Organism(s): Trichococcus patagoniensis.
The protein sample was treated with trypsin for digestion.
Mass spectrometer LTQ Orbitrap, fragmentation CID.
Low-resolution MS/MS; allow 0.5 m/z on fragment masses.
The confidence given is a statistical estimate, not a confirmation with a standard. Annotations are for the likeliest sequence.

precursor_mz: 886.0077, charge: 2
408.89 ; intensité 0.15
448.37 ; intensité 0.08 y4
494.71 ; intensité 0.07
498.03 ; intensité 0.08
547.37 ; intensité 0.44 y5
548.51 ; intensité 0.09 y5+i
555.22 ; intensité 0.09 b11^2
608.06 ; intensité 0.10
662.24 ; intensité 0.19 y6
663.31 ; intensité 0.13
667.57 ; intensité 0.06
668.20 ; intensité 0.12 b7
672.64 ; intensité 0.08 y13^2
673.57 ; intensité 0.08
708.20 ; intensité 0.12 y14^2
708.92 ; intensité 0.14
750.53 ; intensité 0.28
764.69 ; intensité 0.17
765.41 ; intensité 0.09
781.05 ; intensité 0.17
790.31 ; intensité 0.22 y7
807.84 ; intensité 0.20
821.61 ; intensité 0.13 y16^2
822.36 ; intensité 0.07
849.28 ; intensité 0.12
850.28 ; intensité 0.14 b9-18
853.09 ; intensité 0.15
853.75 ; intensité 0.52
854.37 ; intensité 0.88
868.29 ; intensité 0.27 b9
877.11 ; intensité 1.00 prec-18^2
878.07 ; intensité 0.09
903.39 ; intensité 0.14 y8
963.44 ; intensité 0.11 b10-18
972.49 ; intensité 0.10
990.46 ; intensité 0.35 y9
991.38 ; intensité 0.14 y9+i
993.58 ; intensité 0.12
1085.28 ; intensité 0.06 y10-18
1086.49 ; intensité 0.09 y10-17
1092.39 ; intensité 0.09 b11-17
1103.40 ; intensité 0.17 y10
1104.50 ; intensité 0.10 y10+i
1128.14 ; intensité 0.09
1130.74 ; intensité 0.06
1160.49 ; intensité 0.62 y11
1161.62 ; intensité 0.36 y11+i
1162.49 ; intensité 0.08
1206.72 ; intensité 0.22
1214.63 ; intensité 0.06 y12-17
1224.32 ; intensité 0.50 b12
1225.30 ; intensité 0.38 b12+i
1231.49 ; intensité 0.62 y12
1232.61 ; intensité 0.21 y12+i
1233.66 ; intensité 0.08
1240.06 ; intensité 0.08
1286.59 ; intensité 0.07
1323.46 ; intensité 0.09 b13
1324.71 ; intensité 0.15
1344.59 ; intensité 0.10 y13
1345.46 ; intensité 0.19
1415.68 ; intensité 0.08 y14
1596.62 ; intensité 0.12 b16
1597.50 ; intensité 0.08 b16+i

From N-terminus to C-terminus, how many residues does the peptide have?
Its length is 17 residues.

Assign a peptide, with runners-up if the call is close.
{"ELLALAGLSLKDVGTDR": 0.99}